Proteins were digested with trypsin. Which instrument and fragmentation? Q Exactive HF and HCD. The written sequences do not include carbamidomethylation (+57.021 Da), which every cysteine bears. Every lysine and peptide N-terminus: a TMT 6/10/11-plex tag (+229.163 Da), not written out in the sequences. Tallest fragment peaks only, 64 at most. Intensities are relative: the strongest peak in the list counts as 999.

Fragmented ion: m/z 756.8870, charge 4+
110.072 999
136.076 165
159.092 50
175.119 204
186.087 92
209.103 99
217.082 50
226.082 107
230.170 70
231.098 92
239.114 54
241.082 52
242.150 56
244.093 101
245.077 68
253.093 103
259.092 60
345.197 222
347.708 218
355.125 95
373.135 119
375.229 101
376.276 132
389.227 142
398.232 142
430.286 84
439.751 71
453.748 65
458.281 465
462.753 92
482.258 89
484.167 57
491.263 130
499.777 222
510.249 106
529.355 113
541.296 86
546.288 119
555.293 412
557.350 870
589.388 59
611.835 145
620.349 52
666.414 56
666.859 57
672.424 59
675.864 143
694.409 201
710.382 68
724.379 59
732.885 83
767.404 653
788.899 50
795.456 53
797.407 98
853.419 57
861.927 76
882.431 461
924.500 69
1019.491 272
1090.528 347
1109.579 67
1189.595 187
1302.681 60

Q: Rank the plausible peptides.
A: DLVHTEGQLQNEEIVAHDGSATYLR [high]

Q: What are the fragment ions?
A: 110.072 is imm(H) | 136.076 is imm(Y) | 175.119 is y1 | 186.087 is internal GQ | 209.103 is internal AH | 226.082 is internal NE-18 | 230.170 is whole tag | 231.098 is internal TE | 239.114 is internal HT | 241.082 is internal EE-18 | 242.150 is internal QL | 244.093 is internal NE | 253.093 is internal HD | 259.092 is internal EE | 345.197 is b1 | 347.708 is b4^2+ | 355.125 is internal NEE-18 | 373.135 is internal NEE | 389.227 is b5-18^2+ | 398.232 is b5^2+ | 430.286 is a2 | 453.748 is b6-18^2+ | 458.281 is b2 | 462.753 is b6^2+ | 482.258 is b7-18^2+ | 491.263 is b7^2+ | 510.249 is y9^2+ | 529.355 is a3 | 546.288 is b8-18^2+ | 555.293 is b8^2+ | 557.350 is b3 | 611.835 is b9^2+ | 666.414 is a4 | 666.859 is b10-18^2+ | 675.864 is b10^2+ | 694.409 is b4 | 710.382 is y6 | 724.379 is b11-17^2+ | 732.885 is b11^2+ | 767.404 is y7 | 788.899 is b12-17^2+ | 795.456 is b5 | 797.407 is b12^2+ | 853.419 is b13-17^2+ | 861.927 is b13^2+ | 882.431 is y8 | 924.500 is b6 | 1019.491 is y9 | 1090.528 is y10 | 1109.579 is b8 | 1189.595 is y11 | 1302.681 is y12

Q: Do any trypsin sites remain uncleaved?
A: Missed sites: 0.

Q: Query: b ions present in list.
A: b1, b2, b3, b4, b5, b6, b7, b8, b9, b10, b11, b12 and b13.

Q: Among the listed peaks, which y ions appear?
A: y1, y6, y7, y8, y9, y10, y11 and y12.

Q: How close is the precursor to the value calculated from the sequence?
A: From the calculated m/z, 756.8861, an error of +1.2 ppm follows.